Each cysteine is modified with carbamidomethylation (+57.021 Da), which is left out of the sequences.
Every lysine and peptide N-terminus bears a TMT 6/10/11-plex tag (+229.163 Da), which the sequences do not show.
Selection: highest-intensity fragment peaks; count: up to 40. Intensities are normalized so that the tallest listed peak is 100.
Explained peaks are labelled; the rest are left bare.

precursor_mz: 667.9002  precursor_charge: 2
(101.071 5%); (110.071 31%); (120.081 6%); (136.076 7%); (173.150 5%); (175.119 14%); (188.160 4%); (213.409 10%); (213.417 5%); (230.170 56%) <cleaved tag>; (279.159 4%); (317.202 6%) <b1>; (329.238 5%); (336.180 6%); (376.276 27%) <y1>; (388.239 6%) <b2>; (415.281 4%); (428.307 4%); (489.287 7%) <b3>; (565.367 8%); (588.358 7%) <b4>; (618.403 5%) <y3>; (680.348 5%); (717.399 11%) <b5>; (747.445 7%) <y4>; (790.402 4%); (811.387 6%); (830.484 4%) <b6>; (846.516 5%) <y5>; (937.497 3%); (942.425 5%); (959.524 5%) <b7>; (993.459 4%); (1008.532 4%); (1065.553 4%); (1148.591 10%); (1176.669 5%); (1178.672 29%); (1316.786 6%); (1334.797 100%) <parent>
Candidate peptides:
1. SATVELEK [99%]
Mods: only the fixed ones
Molecular formula: C53[13C]8H105N11[15N]2O19
Backbone bonds with an ion: 7 of 7
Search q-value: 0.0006
Measured neutral mass: 1333.786 Da
Order not fixed by the main ion series: none

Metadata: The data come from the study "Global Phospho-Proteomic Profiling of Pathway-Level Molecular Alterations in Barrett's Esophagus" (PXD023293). Species: Homo sapiens. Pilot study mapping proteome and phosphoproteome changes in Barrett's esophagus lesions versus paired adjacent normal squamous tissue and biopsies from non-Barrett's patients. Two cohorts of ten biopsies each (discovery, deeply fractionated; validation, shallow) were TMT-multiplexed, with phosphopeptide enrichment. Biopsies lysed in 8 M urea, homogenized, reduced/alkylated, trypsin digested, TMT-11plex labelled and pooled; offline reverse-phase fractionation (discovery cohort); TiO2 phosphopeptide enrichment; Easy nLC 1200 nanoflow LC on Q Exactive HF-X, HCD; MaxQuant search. The sample: material: esophageal biopsy; multiplexed: Barrett's esophagus, paired adjacent normal and non-Barrett's control biopsies. Digestion protease: trypsin. Spectra from Q Exactive HF-X. Processing: isotope clusters collapsed and converted to charge 1; other peaks left as measured.